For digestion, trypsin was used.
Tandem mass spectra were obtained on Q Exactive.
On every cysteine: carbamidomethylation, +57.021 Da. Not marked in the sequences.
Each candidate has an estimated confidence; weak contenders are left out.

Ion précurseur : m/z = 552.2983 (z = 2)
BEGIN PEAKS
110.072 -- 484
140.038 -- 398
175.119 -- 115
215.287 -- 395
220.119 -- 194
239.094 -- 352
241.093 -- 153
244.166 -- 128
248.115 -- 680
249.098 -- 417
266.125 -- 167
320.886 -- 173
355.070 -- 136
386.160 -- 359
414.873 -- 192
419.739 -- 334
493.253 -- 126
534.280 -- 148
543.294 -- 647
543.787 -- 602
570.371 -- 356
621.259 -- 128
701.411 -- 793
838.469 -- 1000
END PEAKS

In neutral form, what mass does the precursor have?
Subtract 1.00728 from the m/z and multiply the result by 2: 1102.582 Da.

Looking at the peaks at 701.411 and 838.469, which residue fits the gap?
It works out to 137.058, which fits histidine (H) (residue mass 137.059).

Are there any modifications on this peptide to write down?
No, none.

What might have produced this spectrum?
QHHMAVRPK (prob. 99%)

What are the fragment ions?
{"imm. H": 110.072, "y2": 244.166, "b2-18": 248.115, "b2-17": 249.098, "b2": 266.125, "b3-17": 386.160, "y7^2+": 419.739, "p-18^2+": 543.294, "p-17^2+": 543.787, "y5": 570.371, "y6": 701.411, "y7": 838.469}

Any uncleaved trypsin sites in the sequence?
It has none.

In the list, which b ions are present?
b2.

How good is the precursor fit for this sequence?
m/z calculated: 552.2982. Resulting error: +0.2 ppm.